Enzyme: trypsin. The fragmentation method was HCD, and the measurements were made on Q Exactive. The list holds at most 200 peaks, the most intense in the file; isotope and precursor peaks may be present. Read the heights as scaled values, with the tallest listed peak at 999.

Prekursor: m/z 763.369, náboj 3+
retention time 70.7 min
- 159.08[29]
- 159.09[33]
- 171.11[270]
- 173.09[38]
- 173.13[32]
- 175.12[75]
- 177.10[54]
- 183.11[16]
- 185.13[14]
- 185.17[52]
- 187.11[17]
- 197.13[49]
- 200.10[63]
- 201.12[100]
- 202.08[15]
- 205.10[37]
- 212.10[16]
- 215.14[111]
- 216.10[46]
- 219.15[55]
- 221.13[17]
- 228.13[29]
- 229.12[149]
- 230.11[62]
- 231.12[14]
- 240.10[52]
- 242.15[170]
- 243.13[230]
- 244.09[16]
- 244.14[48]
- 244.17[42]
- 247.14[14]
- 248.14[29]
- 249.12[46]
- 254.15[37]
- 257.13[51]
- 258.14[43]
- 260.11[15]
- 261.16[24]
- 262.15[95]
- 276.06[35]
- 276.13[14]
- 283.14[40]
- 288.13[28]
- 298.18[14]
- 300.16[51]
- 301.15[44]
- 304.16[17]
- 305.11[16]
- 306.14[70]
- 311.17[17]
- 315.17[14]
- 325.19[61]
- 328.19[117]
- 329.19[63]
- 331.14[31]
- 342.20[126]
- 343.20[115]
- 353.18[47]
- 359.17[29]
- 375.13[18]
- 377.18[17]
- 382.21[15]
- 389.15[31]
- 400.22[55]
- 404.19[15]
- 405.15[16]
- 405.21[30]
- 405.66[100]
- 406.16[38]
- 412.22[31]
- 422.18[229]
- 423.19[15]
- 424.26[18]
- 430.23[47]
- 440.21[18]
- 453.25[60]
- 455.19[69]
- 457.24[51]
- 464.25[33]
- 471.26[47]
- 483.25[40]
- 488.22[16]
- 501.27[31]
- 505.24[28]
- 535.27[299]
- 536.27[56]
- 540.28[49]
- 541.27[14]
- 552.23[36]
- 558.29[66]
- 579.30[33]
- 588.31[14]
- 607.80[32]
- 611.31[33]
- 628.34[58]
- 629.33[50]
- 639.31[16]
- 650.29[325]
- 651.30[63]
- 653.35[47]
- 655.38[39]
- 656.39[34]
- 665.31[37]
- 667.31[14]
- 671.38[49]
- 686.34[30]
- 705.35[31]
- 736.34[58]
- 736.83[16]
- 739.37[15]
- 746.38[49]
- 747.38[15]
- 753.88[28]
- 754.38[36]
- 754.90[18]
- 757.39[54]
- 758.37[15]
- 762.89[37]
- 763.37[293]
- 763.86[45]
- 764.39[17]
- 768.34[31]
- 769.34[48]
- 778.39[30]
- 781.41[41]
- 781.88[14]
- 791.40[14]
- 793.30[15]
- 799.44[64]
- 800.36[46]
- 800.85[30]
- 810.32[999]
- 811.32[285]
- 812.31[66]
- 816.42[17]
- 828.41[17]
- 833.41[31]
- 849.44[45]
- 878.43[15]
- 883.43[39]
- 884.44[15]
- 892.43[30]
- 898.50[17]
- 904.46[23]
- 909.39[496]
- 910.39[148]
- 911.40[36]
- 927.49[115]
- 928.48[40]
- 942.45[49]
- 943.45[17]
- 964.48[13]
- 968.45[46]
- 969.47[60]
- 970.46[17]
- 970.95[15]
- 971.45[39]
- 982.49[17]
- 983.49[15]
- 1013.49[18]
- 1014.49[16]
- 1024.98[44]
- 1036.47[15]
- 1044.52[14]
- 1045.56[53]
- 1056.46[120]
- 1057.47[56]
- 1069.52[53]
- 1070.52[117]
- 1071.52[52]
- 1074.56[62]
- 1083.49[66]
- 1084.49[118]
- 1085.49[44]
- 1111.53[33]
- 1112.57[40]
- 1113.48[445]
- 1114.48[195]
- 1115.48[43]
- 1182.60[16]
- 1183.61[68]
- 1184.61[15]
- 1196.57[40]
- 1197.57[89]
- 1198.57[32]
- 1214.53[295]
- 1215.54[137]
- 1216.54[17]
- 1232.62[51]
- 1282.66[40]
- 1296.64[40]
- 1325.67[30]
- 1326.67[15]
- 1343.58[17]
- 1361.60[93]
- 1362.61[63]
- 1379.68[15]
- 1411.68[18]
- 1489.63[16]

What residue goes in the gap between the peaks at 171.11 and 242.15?
Difference 71.04, in line with alanine (A) (residue mass 71.04).

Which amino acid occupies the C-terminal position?
R = arginine.

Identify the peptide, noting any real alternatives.
AVATQSLQQFTGFVC[Carbamidomethyl]DIC[Carbamidomethyl]SR (prob. 99%)

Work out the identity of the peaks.
175.12 y1; 262.15 y2; 422.18 y3; 535.27 y4; 650.29 y5; 810.32 y6; 405.66 y6++; 909.39 y7; 455.19 y7++; 1056.46 y8; 1113.48 y9; 1214.53 y10; 1361.60 y11; 171.11 b2; 242.15 b3; 343.20 b4; 471.26 b5; 558.29 b6; 671.38 b7; 799.44 b8; 927.49 b9; 1074.56 b10; 1232.62 b12; 405.15 y3-NH3; 793.30 y6-NH3; 1343.58 y11-H2O; 736.34 y12-H2O++; 800.36 y13-H2O++; 325.19 b4-H2O; 453.25 b5-H2O; 540.28 b6-H2O; 541.27 b6-NH3; 653.35 b7-H2O; 781.41 b8-H2O; 763.37 parent+++; 159.08 internal-TG; 173.09 internal-AT; 173.13 internal-SL-CO; 177.10 internal-GF-CO; 183.11 internal-SL-H2O; 201.12 internal-SL; 205.10 internal-GF; 212.10 internal-TQ-H2O; 216.10 internal-QS; 219.15 internal-FV-CO; 221.13 internal-FT-CO; 229.12 internal-DI; 230.11 internal-TQ; 247.14 internal-FV; 248.14 internal-QF-CO; 249.12 internal-FT; 257.13 internal-QQ; 260.11 internal-VC[Carbamidomethyl]; 276.06 internal-C[Carbamidomethyl]D; 276.13 internal-QF; 283.14 internal-ATQ-H2O; 288.13 internal-FTG-H2O; 301.15 internal-ATQ; 304.16 internal-GFV; 306.14 internal-FTG; 375.13 internal-VC[Carbamidomethyl]D; 389.15 internal-C[Carbamidomethyl]DI; 400.22 internal-VATQ; 404.19 internal-QQF; 457.24 internal-QSLQ; 488.22 internal-VC[Carbamidomethyl]DI; 505.24 internal-QQFT; 231.12 internal-TQ 13C; 406.16 y6++ 13C; 423.19 y3 13C; 536.27 y4 13C; 651.30 y5 13C; 811.32 y6 13C; 910.39 y7 13C; 911.40 y7 13C2; 1057.47 y8 13C; 1114.48 y9 13C; 1115.48 y9 13C2; 1215.54 y10 13C; 1216.54 y10 13C2; 1362.61 y11 13C